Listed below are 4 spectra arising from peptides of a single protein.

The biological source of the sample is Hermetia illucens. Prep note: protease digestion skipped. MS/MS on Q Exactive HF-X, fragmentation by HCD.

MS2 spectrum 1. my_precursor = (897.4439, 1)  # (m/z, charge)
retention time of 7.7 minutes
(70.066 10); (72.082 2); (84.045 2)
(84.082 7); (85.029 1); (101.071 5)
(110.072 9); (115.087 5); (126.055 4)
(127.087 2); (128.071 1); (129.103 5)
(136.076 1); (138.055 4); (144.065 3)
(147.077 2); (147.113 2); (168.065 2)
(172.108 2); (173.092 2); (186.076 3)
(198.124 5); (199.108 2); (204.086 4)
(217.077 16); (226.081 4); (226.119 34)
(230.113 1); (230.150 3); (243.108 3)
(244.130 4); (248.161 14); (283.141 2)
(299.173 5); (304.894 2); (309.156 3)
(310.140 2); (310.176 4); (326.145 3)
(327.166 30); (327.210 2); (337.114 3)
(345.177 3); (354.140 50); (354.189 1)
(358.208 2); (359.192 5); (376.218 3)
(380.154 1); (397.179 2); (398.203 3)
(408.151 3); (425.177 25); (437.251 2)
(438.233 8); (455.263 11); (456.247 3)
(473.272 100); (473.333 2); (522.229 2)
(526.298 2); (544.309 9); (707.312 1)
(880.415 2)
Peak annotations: 147.113 = y1, 248.161 = y2, 376.218 = y3, 473.272 = y4, 544.309 = y5, 226.081 = b2, 354.140 = b3, 425.177 = b4, 522.229 = b5, 129.103 = y1-H2O, 230.150 = y2-H2O, 358.208 = y3-H2O, 455.263 = y4-H2O, 456.247 = y4-NH3, 526.298 = y5-H2O, 408.151 = b4-NH3, 84.045 = a1, 326.145 = a3, 880.415 = prec-NH3, 198.124 = PQ-CO internal, 226.119 = PQ internal, 230.113 = QT internal, 243.108 = NQ internal, 309.156 = PQT-H2O internal, 327.166 = PQT internal, 398.203 = APQT internal, 70.066 = immonium P, 84.082 = immonium K-NH3, 101.071 = immonium Q
Peptide candidates:
1. [Gln->pyro-Glu]-QNQAPQTK: high

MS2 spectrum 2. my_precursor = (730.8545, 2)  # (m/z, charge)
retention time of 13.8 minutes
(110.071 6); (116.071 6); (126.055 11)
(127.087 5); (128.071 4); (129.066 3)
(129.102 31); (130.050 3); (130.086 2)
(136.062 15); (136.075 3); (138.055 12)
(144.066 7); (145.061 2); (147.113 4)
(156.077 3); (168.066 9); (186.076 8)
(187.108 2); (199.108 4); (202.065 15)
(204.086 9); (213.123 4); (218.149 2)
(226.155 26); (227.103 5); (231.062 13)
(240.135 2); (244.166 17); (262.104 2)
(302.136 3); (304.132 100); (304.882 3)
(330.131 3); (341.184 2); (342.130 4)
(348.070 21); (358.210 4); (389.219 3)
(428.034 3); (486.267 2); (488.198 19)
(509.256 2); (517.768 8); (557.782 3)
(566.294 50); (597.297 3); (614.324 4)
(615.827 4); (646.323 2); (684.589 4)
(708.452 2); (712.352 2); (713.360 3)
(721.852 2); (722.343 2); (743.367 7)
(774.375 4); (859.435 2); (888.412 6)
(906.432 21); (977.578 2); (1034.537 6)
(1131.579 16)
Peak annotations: 147.113 = y1, 244.166 = y2, 358.210 = y3, 486.267 = y4, 614.324 = y5, 743.367 = y6, 906.432 = y7, 1034.537 = y8, 517.768 = y8²⁺, 1131.579 = y9, 566.294 = y9²⁺, 615.827 = y10²⁺, 231.062 = b2, 330.131 = b3, 129.102 = y1-H2O, 130.086 = y1-NH3, 226.155 = y2-H2O, 341.184 = y3-NH3, 597.297 = y5-NH3, 509.256 = y8-NH3²⁺, 557.782 = y9-NH3²⁺, 302.136 = a3, 721.852 = prec-H2O²⁺, 722.343 = prec-NH3²⁺, 389.219 = PKY internal, 646.323 = PKYEQ internal, 774.375 = PKYEQQ internal, 136.075 = immonium Y
Peptide candidates:
1. DDVPKYEQQNPK: high

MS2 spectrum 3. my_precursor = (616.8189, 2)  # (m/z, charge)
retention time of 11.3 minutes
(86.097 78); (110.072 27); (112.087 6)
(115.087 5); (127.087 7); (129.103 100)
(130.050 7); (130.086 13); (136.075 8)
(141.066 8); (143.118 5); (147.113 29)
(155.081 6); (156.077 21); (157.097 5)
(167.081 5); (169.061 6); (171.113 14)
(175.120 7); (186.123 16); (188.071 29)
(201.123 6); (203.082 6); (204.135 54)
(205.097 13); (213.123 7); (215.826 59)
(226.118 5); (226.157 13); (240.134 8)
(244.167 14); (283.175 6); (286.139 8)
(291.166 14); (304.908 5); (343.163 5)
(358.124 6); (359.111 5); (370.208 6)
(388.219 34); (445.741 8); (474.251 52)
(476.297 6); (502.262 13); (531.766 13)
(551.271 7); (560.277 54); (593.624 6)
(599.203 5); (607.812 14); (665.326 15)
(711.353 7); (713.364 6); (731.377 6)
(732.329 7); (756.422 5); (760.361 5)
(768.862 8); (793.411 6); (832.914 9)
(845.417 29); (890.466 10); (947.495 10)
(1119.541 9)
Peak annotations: 147.113 = y1, 204.135 = y2, 291.166 = y3, 388.219 = y4, 502.262 = y5, 665.326 = y6, 890.466 = y8, 445.741 = y8²⁺, 947.495 = y9, 474.251 = y9²⁺, 531.766 = y10²⁺, 1119.541 = y11, 560.277 = y11²⁺, 171.113 = b2, 286.139 = b3, 343.163 = b4, 731.377 = b7, 845.417 = b8, 129.103 = y1-H2O, 130.086 = y1-NH3, 186.123 = y2-H2O, 370.208 = y4-H2O, 713.364 = b7-H2O, 143.118 = a2, 607.812 = prec-H2O²⁺, 127.087 = GP-CO internal, 155.081 = GP internal, 226.157 = PK internal, 283.175 = GPK internal, 86.097 = immonium L/I, 136.075 = immonium Y
Peptide candidates:
1. IGDGPKYNPSGK: high

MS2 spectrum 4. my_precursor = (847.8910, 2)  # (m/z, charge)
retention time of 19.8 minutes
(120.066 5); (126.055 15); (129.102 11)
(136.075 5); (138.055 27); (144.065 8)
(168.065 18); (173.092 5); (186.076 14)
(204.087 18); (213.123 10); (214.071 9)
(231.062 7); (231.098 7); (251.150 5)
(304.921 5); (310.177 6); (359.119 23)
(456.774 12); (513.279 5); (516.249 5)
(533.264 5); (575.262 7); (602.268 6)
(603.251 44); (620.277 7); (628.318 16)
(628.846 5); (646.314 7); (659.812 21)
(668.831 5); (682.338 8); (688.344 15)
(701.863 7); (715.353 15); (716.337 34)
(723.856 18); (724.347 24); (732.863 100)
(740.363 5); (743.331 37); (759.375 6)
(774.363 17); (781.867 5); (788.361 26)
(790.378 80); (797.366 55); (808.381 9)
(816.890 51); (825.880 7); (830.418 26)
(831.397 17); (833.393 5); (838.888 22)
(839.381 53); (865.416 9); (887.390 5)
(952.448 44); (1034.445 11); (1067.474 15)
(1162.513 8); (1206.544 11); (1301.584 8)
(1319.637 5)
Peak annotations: 120.066 = y1, 533.264 = y4, 865.416 = y7, 952.448 = y8, 1067.474 = y9, 668.831 = y11²⁺, 732.863 = y12²⁺, 790.378 = y13²⁺, 231.062 = b2, 359.119 = b3, 743.331 = b6, 887.390 = b8, 1034.445 = b9, 1162.513 = b10, 659.812 = b11²⁺, 788.361 = b13²⁺, 231.098 = y2-H2O, 1206.544 = y10-NH3, 1319.637 = y11-NH3, 723.856 = y12-H2O²⁺, 724.347 = y12-NH3²⁺, 781.867 = y13-NH3²⁺, 1301.584 = b11-NH3, 838.888 = prec-H2O²⁺, 839.381 = prec-NH3²⁺, 513.279 = DQIR internal
Peptide candidates:
1. DDQIRDSGFQRQET: high

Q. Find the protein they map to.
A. Uncharacterized protein (HERILL_LOCUS10954, A0A7R8UWC1).

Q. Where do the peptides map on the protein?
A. QNQAPQTK (20-27), DDQIRDSGFQRQET (54-67), IGDGPKYNPSGK (107-118), DDVPKYEQQNPK (134-145).

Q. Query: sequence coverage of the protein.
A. Covered: 46 of 147 residues = 31%.